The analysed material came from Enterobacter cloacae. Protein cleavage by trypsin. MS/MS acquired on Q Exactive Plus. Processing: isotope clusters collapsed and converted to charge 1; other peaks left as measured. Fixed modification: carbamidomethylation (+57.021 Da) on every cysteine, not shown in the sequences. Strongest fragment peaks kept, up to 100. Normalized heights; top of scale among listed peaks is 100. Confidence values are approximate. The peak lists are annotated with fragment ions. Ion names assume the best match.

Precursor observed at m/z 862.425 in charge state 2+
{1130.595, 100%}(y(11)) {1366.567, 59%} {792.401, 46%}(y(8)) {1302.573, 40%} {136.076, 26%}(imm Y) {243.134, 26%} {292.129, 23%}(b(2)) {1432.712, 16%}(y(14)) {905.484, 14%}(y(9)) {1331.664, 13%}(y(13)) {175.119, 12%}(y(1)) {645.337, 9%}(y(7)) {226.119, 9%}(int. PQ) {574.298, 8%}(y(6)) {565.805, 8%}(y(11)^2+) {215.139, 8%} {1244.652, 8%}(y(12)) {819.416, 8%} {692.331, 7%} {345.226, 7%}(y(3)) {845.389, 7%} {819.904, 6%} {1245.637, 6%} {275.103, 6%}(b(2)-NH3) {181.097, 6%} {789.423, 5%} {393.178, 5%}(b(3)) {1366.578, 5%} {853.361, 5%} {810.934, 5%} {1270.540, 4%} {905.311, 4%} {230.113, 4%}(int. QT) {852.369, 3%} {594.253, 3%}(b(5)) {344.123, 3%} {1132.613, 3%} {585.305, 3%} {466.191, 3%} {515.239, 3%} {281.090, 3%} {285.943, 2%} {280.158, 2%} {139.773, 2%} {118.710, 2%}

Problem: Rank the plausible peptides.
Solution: YQTSNPQIFAGGDAVR (confident, 99%)

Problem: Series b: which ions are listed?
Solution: b2, b3 and b5.